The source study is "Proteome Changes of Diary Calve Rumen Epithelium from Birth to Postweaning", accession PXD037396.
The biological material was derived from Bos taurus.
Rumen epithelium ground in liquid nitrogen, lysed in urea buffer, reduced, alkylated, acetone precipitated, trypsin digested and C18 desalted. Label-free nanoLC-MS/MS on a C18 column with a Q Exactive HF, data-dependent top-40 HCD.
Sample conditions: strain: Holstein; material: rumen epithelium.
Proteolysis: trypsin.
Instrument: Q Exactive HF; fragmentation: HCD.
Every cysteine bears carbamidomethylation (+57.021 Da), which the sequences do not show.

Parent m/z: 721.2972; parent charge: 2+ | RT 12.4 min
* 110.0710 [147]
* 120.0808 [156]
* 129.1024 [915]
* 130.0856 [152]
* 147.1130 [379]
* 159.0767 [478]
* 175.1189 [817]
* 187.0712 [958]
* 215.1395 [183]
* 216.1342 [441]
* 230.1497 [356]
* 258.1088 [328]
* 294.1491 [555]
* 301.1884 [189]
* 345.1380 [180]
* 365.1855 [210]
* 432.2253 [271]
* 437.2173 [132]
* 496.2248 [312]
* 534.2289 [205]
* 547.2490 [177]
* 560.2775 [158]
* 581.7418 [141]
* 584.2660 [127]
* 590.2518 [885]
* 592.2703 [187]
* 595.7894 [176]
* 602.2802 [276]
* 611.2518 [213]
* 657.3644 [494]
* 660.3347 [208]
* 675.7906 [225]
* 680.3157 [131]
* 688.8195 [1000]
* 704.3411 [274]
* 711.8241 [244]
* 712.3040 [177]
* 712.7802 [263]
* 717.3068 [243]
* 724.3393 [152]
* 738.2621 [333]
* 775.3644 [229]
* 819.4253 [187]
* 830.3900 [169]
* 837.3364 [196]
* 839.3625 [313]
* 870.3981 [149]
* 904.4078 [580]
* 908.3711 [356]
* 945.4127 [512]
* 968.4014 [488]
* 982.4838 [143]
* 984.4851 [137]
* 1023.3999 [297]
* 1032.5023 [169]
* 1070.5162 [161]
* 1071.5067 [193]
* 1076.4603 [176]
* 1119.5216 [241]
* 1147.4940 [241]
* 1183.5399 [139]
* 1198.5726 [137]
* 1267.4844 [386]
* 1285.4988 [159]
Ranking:
  FDRDAVCQCDR [secure]
Mods: only the fixed ones | Calculated monoisotopic mass: 1440.5874 Da | Precursor mass error: -5.3 ppm | Explained intensity: 23% | From protein: Uridylate-specific endoribonuclease (ENDOU, A6QLQ8) | Protein positions: 32-42
Annotated peaks: {"175.1189": "y1+", "738.2621": "y5+", "837.3364": "y6+", "908.3711": "y7+", "1023.3999": "y8+", "590.2518": "y9++", "534.2289": "b4+", "704.3411": "b6+", "1267.4844": "b10+", "581.7418": "y9-NH3++", "712.3040": "prec-H2O++", "712.7802": "prec-NH3++", "120.0808": "Imm-F"}